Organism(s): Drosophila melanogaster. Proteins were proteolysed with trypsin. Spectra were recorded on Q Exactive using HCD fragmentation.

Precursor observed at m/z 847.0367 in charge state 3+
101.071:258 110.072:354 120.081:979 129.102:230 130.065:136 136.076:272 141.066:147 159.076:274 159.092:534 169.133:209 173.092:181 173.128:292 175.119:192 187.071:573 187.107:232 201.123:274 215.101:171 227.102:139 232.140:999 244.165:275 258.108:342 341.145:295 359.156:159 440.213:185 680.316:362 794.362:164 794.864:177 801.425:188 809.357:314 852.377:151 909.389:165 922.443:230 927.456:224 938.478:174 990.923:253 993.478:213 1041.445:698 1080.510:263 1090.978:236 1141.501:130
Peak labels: 101.071 [imm. Q]; 120.081 [imm. F]; 136.076 [imm. Y]; 159.076 [a2]; 159.092 [imm. W]; 173.092 [int(AT)]; 173.128 [int(TV-CO)]; 175.119 [y1]; 187.071 [b2]; 201.123 [int(TV)]; 232.140 [y2]; 258.108 [b3]; 341.145 [b4-H2O]; 359.156 [b4]; 440.213 [b5-H2O]; 680.316 [y5]; 809.357 [y6]; 909.389 [y16²⁺]; 922.443 [y7]; 990.923 [y17²⁺]; 993.478 [y8]; 1041.445 [y18²⁺]; 1080.510 [y9]; 1090.978 [y19²⁺]; 1141.501 [y20²⁺]
Top candidate: GEATVTYDDTNAAQSAIEWFDGR, carrying a sodium ion in place of a proton (+21.982 Da) at an undetermined site
Certainty: 90%
Close rivals: none close
Protein: RNA-binding protein cabeza (caz, Q27294); Protein positions: 170-192; Species: Drosophila melanogaster